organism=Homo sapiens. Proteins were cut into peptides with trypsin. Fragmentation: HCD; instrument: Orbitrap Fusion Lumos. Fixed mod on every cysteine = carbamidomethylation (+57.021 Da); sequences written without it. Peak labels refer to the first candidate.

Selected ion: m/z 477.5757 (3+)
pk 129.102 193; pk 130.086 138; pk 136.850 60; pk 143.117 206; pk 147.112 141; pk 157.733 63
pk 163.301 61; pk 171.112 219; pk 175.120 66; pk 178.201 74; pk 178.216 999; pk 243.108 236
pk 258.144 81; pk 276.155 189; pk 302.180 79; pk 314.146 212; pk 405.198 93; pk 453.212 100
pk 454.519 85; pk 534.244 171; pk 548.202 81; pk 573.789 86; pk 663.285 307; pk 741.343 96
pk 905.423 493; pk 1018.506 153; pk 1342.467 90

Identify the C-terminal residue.
K = lysine.

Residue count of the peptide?
11 residues.

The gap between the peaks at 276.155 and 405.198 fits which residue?
Difference 129.043, in line with glutamate (E) (residue mass 129.043).

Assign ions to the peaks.
ion	m/z
y1	147.11
y2	276.16
y3	405.20
y4	534.24
y5	663.29
y6	905.42
y6++	453.21
y7	1018.51
y8++	573.79
b2	171.11
y1-H2O	129.10
y1-NH3	130.09
y2-H2O	258.14
a2	143.12
internal NQ	243.11
internal ANQ	314.15

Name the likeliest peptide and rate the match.
VANQIK(gg)EEEEK
Certainty: 99%

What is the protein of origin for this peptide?
SEC23-interacting protein (SEC23IP, Q9Y6Y8), residues 905 to 915.

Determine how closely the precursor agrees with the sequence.
Compared with the calculated m/z (477.5756), the error amounts to +0.3 ppm.

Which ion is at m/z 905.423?
The ion y6 accounts for m/z 905.423: the last 6 residues (KEEEEK), charge 1+.